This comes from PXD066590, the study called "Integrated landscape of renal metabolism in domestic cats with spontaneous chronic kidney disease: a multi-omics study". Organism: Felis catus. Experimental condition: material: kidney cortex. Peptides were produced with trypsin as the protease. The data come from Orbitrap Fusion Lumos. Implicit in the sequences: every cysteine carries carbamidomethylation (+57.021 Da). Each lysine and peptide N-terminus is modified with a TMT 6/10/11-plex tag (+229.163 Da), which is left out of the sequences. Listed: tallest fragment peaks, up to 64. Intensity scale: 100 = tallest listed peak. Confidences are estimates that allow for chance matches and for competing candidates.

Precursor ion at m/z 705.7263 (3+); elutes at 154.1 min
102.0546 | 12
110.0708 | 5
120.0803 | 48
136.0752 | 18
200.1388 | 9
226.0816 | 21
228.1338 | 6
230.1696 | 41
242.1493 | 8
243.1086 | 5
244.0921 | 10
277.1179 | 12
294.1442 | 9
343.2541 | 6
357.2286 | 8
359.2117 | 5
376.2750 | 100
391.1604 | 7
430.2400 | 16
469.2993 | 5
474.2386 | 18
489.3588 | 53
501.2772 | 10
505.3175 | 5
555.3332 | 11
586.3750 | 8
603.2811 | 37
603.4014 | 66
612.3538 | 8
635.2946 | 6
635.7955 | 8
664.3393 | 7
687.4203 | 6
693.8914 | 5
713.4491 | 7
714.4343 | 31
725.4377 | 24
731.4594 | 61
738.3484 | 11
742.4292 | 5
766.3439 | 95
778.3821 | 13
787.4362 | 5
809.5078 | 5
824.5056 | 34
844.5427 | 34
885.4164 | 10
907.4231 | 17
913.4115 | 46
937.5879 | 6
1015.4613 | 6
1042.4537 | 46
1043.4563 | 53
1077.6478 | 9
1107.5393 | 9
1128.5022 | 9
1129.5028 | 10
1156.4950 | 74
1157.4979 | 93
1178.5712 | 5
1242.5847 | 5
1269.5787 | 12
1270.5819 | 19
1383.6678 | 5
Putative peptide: LPN(deam)GLVIASLENYAPASR [90%]
Mods: deamidation on N3; Molecular formula: C92[13C]4H156N23[15N]O29; Mass error: -0.2 ppm; Bond coverage: 12 of 17; Protein match: Ubiquinol-cytochrome c reductase core protein 2 (UQCRC2, A0ABI7YQ76); Residues whose order the peaks leave open: P2-N3, S9-L10, P15-R18
Peak assignments: 430.2400 y4 | 501.2772 y5 | 664.3393 y6 | 778.3821 y7 | 907.4231 y8 | 1107.5393 y10 | 1178.5712 y11 | 343.2541 b1 | 555.3332 b3 | 612.3538 b4 | 725.4377 b5 | 824.5056 b6 | 937.5879 b7 | 1077.6478 b9-H2O | 102.0546 immonium E | 136.0752 immonium Y | 230.1696 whole tag